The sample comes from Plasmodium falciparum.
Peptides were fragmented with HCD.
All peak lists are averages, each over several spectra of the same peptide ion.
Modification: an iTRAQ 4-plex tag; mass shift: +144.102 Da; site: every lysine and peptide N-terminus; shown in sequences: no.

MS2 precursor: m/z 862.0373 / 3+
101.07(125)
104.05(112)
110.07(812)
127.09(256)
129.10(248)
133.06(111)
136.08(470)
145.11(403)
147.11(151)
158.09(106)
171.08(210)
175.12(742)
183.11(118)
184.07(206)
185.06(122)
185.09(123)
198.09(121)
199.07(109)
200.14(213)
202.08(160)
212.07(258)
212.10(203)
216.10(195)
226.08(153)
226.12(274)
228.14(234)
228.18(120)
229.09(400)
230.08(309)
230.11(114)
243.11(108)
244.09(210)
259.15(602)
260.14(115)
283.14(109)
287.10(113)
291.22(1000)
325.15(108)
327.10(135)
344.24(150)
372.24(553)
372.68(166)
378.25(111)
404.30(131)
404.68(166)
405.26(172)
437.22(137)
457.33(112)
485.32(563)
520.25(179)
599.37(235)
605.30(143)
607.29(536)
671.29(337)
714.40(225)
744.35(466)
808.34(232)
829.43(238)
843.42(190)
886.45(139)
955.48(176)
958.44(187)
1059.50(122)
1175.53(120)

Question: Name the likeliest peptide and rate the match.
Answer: NILNDDGSSDGNDTDVHSM[Oxidation]FDR
Reliability: 99%

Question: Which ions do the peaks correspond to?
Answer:
104.05: Imm-M
110.07: Imm-H
145.11: tag ion
158.09: y1-NH3
175.12: y1
259.15: b1
287.10: internal DGN
344.24: a2
372.24: b2
372.68: y6-CH4SO++
404.68: y6++
437.22: y3
457.33: a3
485.32: b3
520.25: y4-CH4SO
599.37: b4
607.29: y5-CH4SO
671.29: y5
714.40: b5
744.35: y6-CH4SO
808.34: y6
829.43: b6
843.42: y7-CH4SO
886.45: b7
958.44: y8-CH4SO
1059.50: y9-CH4SO
1175.53: b10